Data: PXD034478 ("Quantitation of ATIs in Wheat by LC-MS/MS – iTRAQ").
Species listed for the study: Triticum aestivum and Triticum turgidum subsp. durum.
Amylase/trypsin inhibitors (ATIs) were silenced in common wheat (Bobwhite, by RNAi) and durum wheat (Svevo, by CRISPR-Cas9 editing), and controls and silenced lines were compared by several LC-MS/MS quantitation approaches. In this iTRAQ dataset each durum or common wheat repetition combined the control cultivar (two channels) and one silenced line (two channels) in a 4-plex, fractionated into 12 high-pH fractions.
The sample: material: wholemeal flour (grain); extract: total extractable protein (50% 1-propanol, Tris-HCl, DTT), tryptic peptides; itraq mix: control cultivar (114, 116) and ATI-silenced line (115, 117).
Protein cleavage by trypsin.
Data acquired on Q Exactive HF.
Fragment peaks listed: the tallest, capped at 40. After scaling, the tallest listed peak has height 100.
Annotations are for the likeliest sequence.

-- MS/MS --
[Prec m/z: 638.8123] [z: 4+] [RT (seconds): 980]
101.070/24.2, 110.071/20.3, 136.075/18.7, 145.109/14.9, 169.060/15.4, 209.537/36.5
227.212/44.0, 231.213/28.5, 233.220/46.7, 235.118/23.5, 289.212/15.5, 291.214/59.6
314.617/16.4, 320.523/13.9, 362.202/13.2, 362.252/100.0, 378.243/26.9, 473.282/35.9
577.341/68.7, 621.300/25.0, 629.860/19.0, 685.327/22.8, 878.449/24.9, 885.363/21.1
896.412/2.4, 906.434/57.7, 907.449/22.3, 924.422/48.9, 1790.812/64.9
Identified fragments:
101.070,imm Q
110.071,imm H
136.075,imm Y
145.109,intact tag
235.118,internal PH
291.214,y1
362.252,y2
473.282,y3-NH3
577.341,y4
621.300,b9^2+
685.327,b10^2+
878.449,a6
896.412,y14-H2O^2+
906.434,b6
924.422,b14^2+
1790.812,b13
Match: [iTRAQ4plex]-REPESYPHTQYEEGQSQAK[iTRAQ4plex]
Conf.: 0.90
Mods: an iTRAQ 4-plex tag on the N-terminus and an iTRAQ 4-plex tag on K19; Molecular formula: C104[13C]6H166N30[15N]2O38; Calculated mass: 2551.2183 Da; Precursor mass error: +0.7 ppm; Share of listed intensity explained: 66%; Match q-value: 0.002; Measured neutral mass: 2551.220 Da; Residues the ladder does not order: R1-Y6, P7-T9, Y11-E13, S16-Q17